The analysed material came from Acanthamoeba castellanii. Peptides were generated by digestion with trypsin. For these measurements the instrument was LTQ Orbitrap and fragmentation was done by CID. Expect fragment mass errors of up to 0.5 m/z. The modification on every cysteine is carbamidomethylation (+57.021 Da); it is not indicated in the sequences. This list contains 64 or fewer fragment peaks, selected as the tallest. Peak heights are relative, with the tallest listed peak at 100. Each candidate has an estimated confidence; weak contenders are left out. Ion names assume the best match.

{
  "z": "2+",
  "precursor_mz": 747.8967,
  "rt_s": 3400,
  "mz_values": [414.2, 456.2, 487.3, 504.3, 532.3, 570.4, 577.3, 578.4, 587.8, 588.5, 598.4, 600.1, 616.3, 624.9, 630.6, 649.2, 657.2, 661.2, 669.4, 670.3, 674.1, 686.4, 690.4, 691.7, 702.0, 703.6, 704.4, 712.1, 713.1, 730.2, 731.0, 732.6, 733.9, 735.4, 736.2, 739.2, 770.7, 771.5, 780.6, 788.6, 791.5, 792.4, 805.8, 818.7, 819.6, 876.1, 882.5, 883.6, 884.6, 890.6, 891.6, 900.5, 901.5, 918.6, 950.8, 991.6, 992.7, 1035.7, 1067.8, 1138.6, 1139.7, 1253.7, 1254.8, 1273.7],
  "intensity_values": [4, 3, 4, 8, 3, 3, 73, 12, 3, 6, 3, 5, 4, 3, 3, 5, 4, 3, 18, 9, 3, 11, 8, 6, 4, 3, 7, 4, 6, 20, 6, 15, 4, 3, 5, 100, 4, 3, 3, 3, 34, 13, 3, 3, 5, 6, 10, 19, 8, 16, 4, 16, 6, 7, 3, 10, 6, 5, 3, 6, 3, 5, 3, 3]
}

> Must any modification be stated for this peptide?
Negative.

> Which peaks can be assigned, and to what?
  739.2 parent-H2O++
  577.3 y5
  791.5 y7
  890.6 y8
  900.5 b8-H2O
  792.4 y7 isotope
  578.4 y5 isotope
  686.4 b6-H2O
  991.6 y9
  504.3 b4
  690.4 y6
  918.6 b8
  704.4 b6
  1138.6 y10
  992.7 y9 isotope
  588.5 b5-NH3
  1253.7 y11
  891.6 y8 isotope
  487.3 b4-NH3
  1273.7 b11-H2O
  1254.8 y11 isotope
  1139.7 y10 isotope

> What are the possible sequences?
QLDFTVTIPFEGK
Confidence: 99%

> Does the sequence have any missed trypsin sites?
Missed sites: 0.